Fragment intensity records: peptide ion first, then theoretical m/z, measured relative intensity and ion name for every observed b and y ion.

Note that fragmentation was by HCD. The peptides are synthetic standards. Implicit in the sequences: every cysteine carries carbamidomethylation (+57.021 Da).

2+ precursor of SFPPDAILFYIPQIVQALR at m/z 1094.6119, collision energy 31
175.119 = 12 y1, 235.108 = 7 b2, 332.160 = 2 b3, 359.240 = 2 y3, 487.299 = 5 y4
586.367 = 5 y5, 615.277 = 5 b6, 699.451 = 2 y6, 728.361 = 5 b7, 827.510 = 2 y7
841.445 = 5 b8, 924.562 = 100 y8, 977.562 = 83 y17^2, 988.514 = 2 b9, 1037.647 = 32 y9
1151.577 = 2 b10, 1200.710 = 44 y10, 1347.778 = 51 y11, 1460.862 = 45 y12, 1573.946 = 13 y13
1644.984 = 7 y14, 1760.010 = 3 y15, 1857.063 = 10 y16

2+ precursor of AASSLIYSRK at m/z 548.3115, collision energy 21
143.081 = 13 b2, 390.242 = 18 y6^2, 390.246 = 18 y3, 430.230 = 21 b5, 433.758 = 14 y7^2
477.274 = 100 y8^2, 543.314 = 17 b6, 553.309 = 97 y4, 666.393 = 86 y5, 779.477 = 15 y6
949.510 = 21 b9, 953.541 = 15 y8

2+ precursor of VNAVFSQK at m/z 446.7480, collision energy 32
147.113 = 34 y1, 214.119 = 65 b2, 275.171 = 18 y2, 285.156 = 44 b3, 304.674 = 1 y5^2
362.203 = 30 y3, 384.224 = 2 b4, 509.272 = 100 y4, 608.340 = 37 y5, 679.377 = 70 y6
793.420 = 49 y7

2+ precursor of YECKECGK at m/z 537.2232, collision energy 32
147.113 = 81 y1, 204.134 = 26 y2, 293.113 = 36 b2, 364.165 = 31 y3, 391.170 = 62 y6^2
493.208 = 20 y4, 621.302 = 32 y5, 781.333 = 100 y6, 910.376 = 28 y7

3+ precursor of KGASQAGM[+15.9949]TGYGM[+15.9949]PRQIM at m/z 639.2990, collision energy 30
150.058 = 50 y1, 186.124 = 9 b2, 263.142 = 9 y2, 300.659 = 9 b7^2, 322.681 = 10 y5^2
374.176 = 9 b8^2, 424.700 = 9 b9^2, 453.211 = 8 b10^2, 472.251 = 11 b5, 543.289 = 9 b6
547.302 = 8 y4, 563.253 = 9 b12^2, 600.310 = 35 b7, 644.355 = 100 y5, 747.345 = 14 b8
763.348 = 11 b15^2, 791.390 = 9 y6, 827.377 = 38 b16^2, 848.393 = 71 b9, 848.412 = 71 y7
883.919 = 20 b17^2, 894.397 = 16 y17^2, 905.415 = 24 b10, 1011.475 = 18 y8, 1068.478 = 18 b11
1068.496 = 18 y9

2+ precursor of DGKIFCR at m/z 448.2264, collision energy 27
173.056 = 3 b2, 175.119 = 28 y1, 298.155 = 1 y4^2, 301.151 = 15 b3, 335.150 = 12 y2
362.202 = 27 y5^2, 390.713 = 75 y6^2, 414.235 = 24 b4, 482.218 = 98 y3, 561.303 = 2 b5
595.302 = 100 y4, 721.334 = 2 b6, 723.397 = 3 y5, 780.419 = 2 y6

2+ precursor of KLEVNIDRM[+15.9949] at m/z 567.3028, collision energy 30
166.053 = 17 y1, 242.186 = 26 b2, 322.154 = 26 y2, 332.658 = 1 y5^2, 371.229 = 21 b3
437.181 = 16 y3, 470.297 = 16 b4, 484.780 = 12 b8^2, 503.255 = 1 y8^2, 550.265 = 20 y4
584.340 = 3 b5, 664.308 = 52 y5, 697.424 = 4 b6, 763.377 = 49 y6, 812.451 = 9 b7
892.419 = 100 y7, 1005.503 = 59 y8